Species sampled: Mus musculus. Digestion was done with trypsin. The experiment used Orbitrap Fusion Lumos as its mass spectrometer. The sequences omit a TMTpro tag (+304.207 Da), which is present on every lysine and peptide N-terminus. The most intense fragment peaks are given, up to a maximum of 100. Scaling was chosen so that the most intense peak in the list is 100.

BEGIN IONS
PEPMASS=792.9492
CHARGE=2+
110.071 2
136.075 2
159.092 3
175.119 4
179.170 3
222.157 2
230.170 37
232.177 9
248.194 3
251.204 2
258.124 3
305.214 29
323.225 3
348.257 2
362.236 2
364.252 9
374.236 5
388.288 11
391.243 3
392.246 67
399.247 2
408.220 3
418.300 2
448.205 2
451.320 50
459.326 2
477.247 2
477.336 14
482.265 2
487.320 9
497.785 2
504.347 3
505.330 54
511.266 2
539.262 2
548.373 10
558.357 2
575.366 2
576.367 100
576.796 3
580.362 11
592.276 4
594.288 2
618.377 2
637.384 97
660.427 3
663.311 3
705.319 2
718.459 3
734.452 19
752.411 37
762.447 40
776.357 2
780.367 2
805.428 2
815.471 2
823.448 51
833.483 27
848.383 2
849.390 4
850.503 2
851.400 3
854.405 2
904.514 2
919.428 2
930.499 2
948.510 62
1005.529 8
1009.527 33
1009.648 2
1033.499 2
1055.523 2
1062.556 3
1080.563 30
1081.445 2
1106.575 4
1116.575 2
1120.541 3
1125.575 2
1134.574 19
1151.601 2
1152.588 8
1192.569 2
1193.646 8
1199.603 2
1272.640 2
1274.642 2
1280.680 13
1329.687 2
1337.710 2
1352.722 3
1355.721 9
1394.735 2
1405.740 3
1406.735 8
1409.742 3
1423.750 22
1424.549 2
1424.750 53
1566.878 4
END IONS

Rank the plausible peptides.
SIAWADGEK
P(correct): 99%
Close rivals: none close

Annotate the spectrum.
576.367,b3+
637.384,y3+
392.246,b1+
948.510,b6+
505.330,b2+
823.448,y5+
451.320,y1+
762.447,b4+
752.411,y4+
1009.527,y6+
1080.563,y7+
305.214,tag ion
833.483,b5+
1134.574,b8+
734.452,a4+
477.336,a2+
580.362,y2+
548.373,a3+
364.252,a1+
487.320,b2-H2O+
1193.646,y8+
1005.529,b7+
1106.575,a8+
159.092,imm. W
258.124,int(AW)
1062.556,y7-H2O+
558.357,b3-H2O+
930.499,b6-H2O+
815.471,b5-H2O+

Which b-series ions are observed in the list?
b1, b2, b3, b4, b5, b6, b7 and b8.